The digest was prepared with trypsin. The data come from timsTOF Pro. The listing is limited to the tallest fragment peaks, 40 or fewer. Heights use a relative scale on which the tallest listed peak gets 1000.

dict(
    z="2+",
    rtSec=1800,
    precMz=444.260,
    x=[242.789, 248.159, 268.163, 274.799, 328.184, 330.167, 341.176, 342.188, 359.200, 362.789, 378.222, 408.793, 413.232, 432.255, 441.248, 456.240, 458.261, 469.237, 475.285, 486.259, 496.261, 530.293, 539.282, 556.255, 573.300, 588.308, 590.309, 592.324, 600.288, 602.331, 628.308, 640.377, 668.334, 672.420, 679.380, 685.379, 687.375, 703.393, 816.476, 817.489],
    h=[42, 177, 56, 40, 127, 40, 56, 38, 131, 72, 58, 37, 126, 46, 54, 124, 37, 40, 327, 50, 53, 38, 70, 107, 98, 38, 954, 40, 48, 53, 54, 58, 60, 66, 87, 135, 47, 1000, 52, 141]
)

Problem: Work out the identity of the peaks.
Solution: y6 (703.393), y5 (590.309), y4 (475.285), y2 (248.159), y6-H2O (685.379), internal IDV (328.184), b4 (413.232), internal IDVQ (456.240), y7 (816.476), y4-NH3 (458.261)

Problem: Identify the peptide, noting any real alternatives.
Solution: {"ALIDVQTK": "almost certain"}

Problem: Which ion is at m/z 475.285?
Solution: It is y4 at m/z 475.285: the last 4 residues (VQTK), charge 1+.

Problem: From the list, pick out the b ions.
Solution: b4.

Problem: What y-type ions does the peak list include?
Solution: y2, y4, y5, y6 and y7.

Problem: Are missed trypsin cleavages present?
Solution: No missed sites.